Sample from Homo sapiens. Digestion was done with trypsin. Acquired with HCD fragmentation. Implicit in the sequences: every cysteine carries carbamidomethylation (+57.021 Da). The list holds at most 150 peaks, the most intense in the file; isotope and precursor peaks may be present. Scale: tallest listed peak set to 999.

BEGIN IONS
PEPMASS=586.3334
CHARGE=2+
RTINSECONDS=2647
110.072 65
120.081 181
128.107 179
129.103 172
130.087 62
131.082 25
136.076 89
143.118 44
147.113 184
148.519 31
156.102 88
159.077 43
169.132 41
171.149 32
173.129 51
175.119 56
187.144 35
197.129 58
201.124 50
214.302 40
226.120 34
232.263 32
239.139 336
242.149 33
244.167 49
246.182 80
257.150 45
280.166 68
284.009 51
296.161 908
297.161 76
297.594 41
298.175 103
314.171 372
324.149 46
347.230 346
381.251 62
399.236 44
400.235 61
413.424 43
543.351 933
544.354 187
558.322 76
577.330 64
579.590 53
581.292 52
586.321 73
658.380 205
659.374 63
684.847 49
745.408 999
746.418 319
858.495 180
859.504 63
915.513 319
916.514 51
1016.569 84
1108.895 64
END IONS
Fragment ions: 745.408 = y7, 543.351 = y5, 296.161 = b3-18, 314.171 = b3, 347.230 = y3, 239.139 = b2-18, 915.513 = y9, 658.380 = y6, 544.354 = y5 iso1, 147.113 = y1, 858.495 = y8, 128.107 = a1, 129.103 = y1-18, 298.175 = int. PVT, 156.102 = b1, 1016.569 = y10, 246.182 = y2, 297.161 = b3-18 iso1, 280.166 = int. PVT-18, 577.330 = parent-18^2, 859.504 = y8 iso1, 130.087 = y1-17, 197.129 = int. PV, 916.514 = y9 iso1, 173.129 = int. IS-28, 201.124 = int. IS, 257.150 = b2, 159.077 = int. TG, 169.132 = int. PV-28, 131.082 = int. TG-28
Interpretation: [+42.0106]-LTGISDPVTVK
Certainty: 99%
Modifications: acetylation on the N-terminus
Monoisotopic mass: 1170.6496 Da
Mass error: +2.3 ppm
Measured neutral mass: 1170.652 Da